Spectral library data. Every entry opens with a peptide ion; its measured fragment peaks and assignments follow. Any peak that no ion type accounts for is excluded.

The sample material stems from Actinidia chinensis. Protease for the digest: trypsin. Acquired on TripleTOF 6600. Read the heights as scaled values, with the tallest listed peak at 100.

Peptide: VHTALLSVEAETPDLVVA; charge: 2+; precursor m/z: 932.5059
189.125   14.8 <y2> | 213.086   34.5 <internal PD> | 213.159   9.9 <internal LV> | 237.134   19.7 <b2> | 314.134   29.6 <internal TPD> |
409.218   9.9 <b4> | 425.237   24.6 <internal PDLV> | 475.766   9.9 <b9++> | 522.300   44.3 <b5> | 626.334   14.8 <b12++> |
635.388   34.5 <b6> | 714.413   24.6 <y7> | 722.412   19.7 <b7> | 732.370   44.3 <b14++> | 788.910   44.3 <b15++> |
803.491   34.5 <b8-H2O> | 821.492   29.6 <b8> | 950.525   34.8 <b9> | 1021.561   39.7 <b10> | 1150.624   64.1 <b11> |
1233.649   29.6 <b12-H2O> | 1251.663   100.0 <b12> | 1463.739   39.4 <b14> | 1558.791   14.8 <b15-H2O>
Confidence: 99%

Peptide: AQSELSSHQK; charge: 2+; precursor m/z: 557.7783
147.113   1.8 <y1> | 183.078   8.9 <b2-NH3> | 200.101   17.1 <b2> | 217.083   1.3 <internal SE> | 257.163   1.8 <y2-H2O> |
275.175   1.8 <y2> | 287.133   5.1 <b3> | 330.165   1.8 <internal SEL> | 398.167   1.8 <b4-H2O> | 416.181   1.8 <b4> |
458.231   5.3 <y8++> | 499.255   3.1 <y4> | 511.254   2.2 <b5-H2O> | 513.256   2.2 <y9-H2O++> | 513.745   4.0 <y9-NH3++> |
529.270   3.5 <b5> | 548.776   6.1 <parent-H2O++> | 549.268   2.2 <parent-NH3++> | 586.294   9.2 <y5> | 616.294   1.3 <b6> |
699.378   15.4 <y6> | 822.362   2.2 <b8-H2O> | 828.422   12.2 <y7> | 840.369   3.6 <b8> | 897.448   4.3 <y8-H2O> |
898.422   1.3 <y8-NH3> | 915.450   100.0 <y8> | 968.432   2.2 <b9> | 1026.496   1.3 <y9-NH3> | 1043.517   5.4 <y9>
Confidence: 99%

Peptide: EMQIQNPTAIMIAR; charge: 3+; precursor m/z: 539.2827
233.093   12.9 <a2> | 243.082   20.6 <b2-H2O> | 359.241   32.4 <y3> | 371.138   60.9 <b3-H2O> | 484.225   16.5 <b4-H2O> |
490.280   59.5 <y4> | 502.238   11.4 <b4> | 548.797   15.1 <y10-H2O++> | 603.363   79.4 <y5> | 630.285   12.9 <b5> |
674.403   100.0 <y6> | 726.310   10.8 <b6-H2O> | 744.329   25.8 <b6> | 775.460   28.1 <y7> | 854.492   19.4 <y8-H2O> |
872.505   34.6 <y8> | 986.528   9.5 <y9>
Confidence: 99%

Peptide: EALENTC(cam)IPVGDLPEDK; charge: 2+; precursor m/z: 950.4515
201.091   1.6 <b2> | 314.166   7.8 <b3> | 482.262   3.9 <internal PVGDL> | 488.237   25.2 <y4> | 557.247   4.0 <b5> |
601.318   9.7 <y5> | 931.420   22.7 <b8> | 969.489   100.0 <y9> | 1082.580   3.9 <y10> | 1242.596   9.7 <y11> |
1343.670   7.8 <y12> | 1412.674   1.9 <b13> | 1440.656   3.9 <y13-NH3> | 1457.702   9.7 <y13>
Confidence: 99%